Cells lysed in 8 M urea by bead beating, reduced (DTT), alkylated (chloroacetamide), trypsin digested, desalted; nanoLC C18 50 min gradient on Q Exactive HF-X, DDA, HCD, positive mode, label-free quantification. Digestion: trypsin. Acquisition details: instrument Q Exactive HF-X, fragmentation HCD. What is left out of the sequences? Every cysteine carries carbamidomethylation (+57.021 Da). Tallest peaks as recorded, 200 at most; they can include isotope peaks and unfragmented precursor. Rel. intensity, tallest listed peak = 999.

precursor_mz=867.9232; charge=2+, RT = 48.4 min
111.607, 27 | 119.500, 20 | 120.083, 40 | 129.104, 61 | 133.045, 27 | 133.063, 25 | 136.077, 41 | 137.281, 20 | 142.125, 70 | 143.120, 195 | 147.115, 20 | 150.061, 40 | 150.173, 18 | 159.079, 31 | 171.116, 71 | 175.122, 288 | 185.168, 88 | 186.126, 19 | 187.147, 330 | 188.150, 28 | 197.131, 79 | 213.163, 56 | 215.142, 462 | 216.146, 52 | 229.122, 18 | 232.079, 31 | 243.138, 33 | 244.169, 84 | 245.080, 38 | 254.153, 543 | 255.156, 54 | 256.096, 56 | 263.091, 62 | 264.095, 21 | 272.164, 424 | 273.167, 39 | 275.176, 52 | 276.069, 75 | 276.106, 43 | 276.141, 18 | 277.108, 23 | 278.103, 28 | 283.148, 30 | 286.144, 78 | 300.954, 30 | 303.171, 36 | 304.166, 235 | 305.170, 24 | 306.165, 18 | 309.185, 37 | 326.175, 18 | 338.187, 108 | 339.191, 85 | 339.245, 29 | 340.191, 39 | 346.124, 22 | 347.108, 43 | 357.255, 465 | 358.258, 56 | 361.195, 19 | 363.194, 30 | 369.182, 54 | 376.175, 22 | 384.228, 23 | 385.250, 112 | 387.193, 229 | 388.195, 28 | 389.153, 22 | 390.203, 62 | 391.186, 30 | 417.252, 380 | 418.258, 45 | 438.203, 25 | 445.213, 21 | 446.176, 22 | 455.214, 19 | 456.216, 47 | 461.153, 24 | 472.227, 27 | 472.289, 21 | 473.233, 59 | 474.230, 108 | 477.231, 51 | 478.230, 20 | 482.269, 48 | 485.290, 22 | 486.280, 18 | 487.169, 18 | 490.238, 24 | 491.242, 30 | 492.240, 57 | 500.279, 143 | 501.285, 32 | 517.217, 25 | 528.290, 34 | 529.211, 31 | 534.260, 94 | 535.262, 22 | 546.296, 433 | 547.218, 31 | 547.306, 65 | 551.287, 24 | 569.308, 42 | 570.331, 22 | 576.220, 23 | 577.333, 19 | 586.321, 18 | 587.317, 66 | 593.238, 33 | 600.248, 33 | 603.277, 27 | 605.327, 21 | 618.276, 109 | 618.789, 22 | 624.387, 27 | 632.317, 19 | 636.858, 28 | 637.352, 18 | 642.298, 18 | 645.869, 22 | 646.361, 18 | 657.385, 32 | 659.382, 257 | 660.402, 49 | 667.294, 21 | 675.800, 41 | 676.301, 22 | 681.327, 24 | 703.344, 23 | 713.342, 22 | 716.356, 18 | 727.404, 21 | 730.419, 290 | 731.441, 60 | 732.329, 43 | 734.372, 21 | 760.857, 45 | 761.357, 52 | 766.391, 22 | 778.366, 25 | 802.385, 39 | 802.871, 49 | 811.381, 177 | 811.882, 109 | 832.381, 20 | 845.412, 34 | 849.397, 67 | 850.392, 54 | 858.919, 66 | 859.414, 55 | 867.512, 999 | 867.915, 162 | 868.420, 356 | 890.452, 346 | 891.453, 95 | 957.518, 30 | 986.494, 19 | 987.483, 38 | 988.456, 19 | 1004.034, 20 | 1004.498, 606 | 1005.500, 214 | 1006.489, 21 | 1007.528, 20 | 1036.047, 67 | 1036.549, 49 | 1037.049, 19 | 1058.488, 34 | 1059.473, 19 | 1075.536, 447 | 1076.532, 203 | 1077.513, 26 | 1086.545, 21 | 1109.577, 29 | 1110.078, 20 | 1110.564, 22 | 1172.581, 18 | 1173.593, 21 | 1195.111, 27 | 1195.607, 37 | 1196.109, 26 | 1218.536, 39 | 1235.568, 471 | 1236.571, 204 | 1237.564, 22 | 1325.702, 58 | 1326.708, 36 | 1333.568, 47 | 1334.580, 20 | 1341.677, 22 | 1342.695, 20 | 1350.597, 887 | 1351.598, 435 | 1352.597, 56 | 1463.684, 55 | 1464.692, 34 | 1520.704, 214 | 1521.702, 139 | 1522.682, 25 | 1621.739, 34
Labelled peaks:
1350.597 y11
1004.498 y8
254.153 b3-H2O
1235.568 y10
357.255 a4
215.142 b2
1075.536 y9
1351.598 y11 13C
546.296 y4
272.164 b3
417.252 y3
890.452 y7
187.147 a2
730.419 y6
175.122 y1
659.382 y5
304.166 y2
387.193 internal-TGID
1520.704 y13
1005.500 y8 13C
1236.571 y10 13C
1076.532 y9 13C
143.120 internal-GI-CO
811.381 y14^2
500.279 b5
1521.702 y13 13C
385.250 b4
811.882 y14^2 13C
891.453 y7 13C
244.169 a3
197.131 b2-H2O
286.144 internal-GID
276.069 internal-DC
171.116 internal-GI
858.919 precursor-H2O^2
1352.597 y11 13C2
358.258 a4 13C
1463.684 y12
859.414 precursor-H2O^2 13C
255.156 b3-H2O 13C
761.357 y13^2 13C
216.146 b2 13C
802.871 y14-NH3^2
482.269 b5-H2O
1333.568 y11-NH3
418.258 y3 13C
760.857 y13^2
347.108 internal-DCA
675.800 y11^2
273.167 b3 13C
1218.536 y10-NH3
528.290 y4-H2O
1464.692 y12 13C
243.138 internal-LE
501.285 b5 13C
232.079 internal-CA
159.079 internal-TG
388.195 internal-TGID 13C
188.150 a2 13C
133.045 imm. C(cam)
461.153 internal-DCAN
305.170 y2 13C
446.176 internal-GIDC
713.342 b7-H2O
389.153 internal-IDC
346.124 internal-CAN
1237.564 y10 13C2
676.301 y11^2 13C
667.294 y11-NH3^2
1334.580 y11-NH3 13C
986.494 y8-H2O
642.298 b6-H2O
229.122 internal-ID
Shortlist:
  ITGIDCANCALELER (99%)
PTMs: only the fixed ones | Elemental formula: C70H119N21O26S2 | Mass error: +13.9 ppm | Cleavages seen: 14 of 14 | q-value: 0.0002 | Measured neutral mass: 1733.832 Da